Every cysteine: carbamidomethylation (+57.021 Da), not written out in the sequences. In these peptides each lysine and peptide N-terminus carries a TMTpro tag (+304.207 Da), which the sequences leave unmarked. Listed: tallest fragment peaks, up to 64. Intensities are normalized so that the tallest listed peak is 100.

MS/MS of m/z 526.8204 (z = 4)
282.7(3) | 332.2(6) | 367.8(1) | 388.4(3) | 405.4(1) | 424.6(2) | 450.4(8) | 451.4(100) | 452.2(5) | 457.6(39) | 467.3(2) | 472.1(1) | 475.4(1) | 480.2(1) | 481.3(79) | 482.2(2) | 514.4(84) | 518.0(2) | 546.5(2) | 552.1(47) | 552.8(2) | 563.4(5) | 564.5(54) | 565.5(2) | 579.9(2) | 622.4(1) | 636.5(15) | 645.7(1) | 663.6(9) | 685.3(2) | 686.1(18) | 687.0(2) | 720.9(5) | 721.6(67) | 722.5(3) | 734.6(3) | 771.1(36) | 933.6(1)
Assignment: AHCFLPAGIVAVLK
Confidence in the match: confident
Mods: only the fixed ones | Chemical formula: C86[13C]14H164N20[15N]4O22S | Calculated monoisotopic mass: 2103.2524 Da | Error: +0.1 ppm | Explained intensity: 51% | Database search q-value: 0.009 | Protein match: Protein ecdysoneless homolog (ECD, O95905) | Protein positions: 209-222 | Species: Homo sapiens | Measured neutral mass: 2103.252 Da
Assignments: 451.4 y1; 564.5 y2; 282.7 y2(2+); 663.6 y3; 734.6 y4; 467.3 b5(2+); 579.9 b8(2+); 636.5 b9(2+); 686.1 b10(2+); 721.6 b11(2+); 771.1 b12(2+); 452.2 y1 M+1; 565.5 y2 M+1

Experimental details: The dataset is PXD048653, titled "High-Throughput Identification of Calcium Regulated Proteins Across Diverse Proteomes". The analysed material came from Homo sapiens. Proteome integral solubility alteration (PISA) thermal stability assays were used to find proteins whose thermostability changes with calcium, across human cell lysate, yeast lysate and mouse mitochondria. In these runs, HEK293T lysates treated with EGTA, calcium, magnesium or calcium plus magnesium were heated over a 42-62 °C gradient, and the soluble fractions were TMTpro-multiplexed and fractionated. Experimental condition: strain: HEK293T; material: cell lysate, soluble fraction after heating; treatment: thermal gradient 42-62 °C (PISA). Cleaved with trypsin. Peptides were fragmented with CID and the spectra were recorded on Orbitrap Eclipse. Fragment masses are of low resolution, good to about 0.5 m/z.